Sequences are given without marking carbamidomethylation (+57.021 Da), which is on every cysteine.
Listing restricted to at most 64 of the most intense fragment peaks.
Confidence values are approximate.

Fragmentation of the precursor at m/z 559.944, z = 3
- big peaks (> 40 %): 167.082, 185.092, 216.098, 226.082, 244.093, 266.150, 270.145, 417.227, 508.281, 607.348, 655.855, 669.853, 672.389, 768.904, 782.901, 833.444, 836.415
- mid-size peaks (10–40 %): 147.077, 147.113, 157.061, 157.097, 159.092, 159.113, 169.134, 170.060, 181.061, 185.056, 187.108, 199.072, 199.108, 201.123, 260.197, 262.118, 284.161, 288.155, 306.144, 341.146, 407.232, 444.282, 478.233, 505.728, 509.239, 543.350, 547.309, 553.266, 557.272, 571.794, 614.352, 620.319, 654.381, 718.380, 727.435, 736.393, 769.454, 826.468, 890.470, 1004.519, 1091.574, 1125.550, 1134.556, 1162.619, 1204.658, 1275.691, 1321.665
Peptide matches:
* NEPSVFNGPEVTM(ox)LK - 99%
Modifications: oxidation on M13 | Chemical formula: C73H116N18O25S | Explained intensity: 42% | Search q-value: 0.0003 | Organism: Mus musculus | Order not fixed by the main ion series: N1-E2, S4-F6
Annotated peaks: 147.113 is y1, 216.098 is a2, 226.082 is b2-H2O, 244.093 is b2, 260.197 is y2, 266.150 is int. PSV-H2O, 284.161 is int. PSV, 341.146 is b3, 407.232 is y3, 417.227 is y7 2+, 444.282 is y4-CH4SO, 508.281 is y4, 509.239 is b5-H2O, 543.350 is y5-CH4SO, 607.348 is y5, 672.389 is y6-CH4SO, 718.380 is y6-H2O, 736.393 is y6, 826.468 is y8-CH4SO, 833.444 is y7, 890.470 is y8, 1004.519 is y9, 1134.556 is y10-NH3

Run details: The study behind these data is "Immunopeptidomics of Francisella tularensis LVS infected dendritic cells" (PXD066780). Digestion protocol: none (no protease). Instrument = Q Exactive.